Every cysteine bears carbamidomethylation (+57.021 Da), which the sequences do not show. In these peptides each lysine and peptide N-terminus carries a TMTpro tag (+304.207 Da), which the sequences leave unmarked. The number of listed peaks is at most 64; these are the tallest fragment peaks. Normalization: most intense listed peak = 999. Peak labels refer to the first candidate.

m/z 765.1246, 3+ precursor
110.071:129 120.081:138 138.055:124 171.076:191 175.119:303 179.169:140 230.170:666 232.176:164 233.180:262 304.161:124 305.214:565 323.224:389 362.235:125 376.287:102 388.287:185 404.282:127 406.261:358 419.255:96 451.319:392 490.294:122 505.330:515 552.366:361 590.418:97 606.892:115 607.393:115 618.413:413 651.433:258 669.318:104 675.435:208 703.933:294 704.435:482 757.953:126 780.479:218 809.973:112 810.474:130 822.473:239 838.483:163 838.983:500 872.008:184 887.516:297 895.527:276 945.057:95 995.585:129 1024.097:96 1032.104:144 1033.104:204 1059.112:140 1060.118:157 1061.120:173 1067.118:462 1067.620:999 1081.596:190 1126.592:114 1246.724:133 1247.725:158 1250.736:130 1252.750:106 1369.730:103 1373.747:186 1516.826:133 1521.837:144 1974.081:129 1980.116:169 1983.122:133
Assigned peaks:
ion	m/z
y1 +K	451.319
y2 +T	552.366
y3 +V	651.433
y4 +E	780.479
y5 2+ +K	606.892
y7 2+ +GH	703.933
y9 2+ +PD	809.973
y10 2+ +G	838.483
b1 +T	406.261
b2 +V	505.330
b3 +I	618.413
b4 +G	675.435
b6 +PD	887.516
b8 +GH	1081.596
a3	590.418
imm(H)	110.071
cleaved tag	305.214
y5 2+ isotope	607.393
y7 2+ isotope	704.435
y9 2+ isotope	810.474
Top hit: TVIGPDGHKEVTK (prob. 99%)
PTMs: only the fixed ones | Chemical formula: C84[13C]21H176N20[15N]6O29 | Precursor mass error: -4.5 ppm | Matched intensity: 38% | Backbone bonds with an ion: 10 of 12 | Protein: Fibrinogen alpha chain (FGA, P02671) | Location: 468-480 | Organism: Homo sapiens | Neutral mass: 2292.352 Da | Stretches of unproven order: P5-D6, G7-H8

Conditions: Species of origin: Homo sapiens. Proteins were subjected to digestion with trypsin. Acquisition details: instrument Orbitrap Exploris 480, fragmentation HCD.